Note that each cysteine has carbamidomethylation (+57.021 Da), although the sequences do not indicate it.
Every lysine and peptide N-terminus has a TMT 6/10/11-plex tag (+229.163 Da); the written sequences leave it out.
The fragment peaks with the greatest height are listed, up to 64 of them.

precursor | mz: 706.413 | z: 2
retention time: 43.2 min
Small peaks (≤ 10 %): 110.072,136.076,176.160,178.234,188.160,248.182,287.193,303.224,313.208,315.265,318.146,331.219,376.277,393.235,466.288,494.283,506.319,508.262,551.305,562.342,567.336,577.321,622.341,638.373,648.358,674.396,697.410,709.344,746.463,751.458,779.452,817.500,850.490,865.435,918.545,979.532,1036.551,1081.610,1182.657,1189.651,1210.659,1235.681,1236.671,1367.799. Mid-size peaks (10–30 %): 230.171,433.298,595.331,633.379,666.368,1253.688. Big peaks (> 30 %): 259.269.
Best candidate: TYTAIAEGK (0.99)
Modified residues: only the fixed ones | Formula: C58[13C]8H108N12[15N]2O19 | Calculated monoisotopic mass: 1410.8124 Da | Matched intensity: 50% | Backbone bonds with an ion: 8 of 8 | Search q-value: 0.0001
Explained peaks: 136.076: Y immonium, 230.171: whole tag, 303.224: a1, 331.219: b1, 376.277: y1, 433.298: y2, 466.288: a2, 494.283: b2, 562.342: y3, 567.336: a3, 577.321: b3-H2O, 595.331: b3, 633.379: y4, 638.373: a4, 648.358: b4-H2O, 666.368: b4, 697.410: precursor-H2O 2+, 746.463: y5, 751.458: a5, 779.452: b5, 817.500: y6, 850.490: b6, 918.545: y7, 979.532: b7, 1036.551: b8, 1081.610: y8

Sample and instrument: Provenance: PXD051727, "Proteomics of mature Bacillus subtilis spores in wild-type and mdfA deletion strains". The sample was prepared from Bacillus subtilis PY79. Sample details: strain: PY79; material: mature spores; extract: high pH reversed-phase peptide fraction; fraction: 3. Peptides were produced with trypsin as the protease. The experiment used Orbitrap Fusion as its mass spectrometer.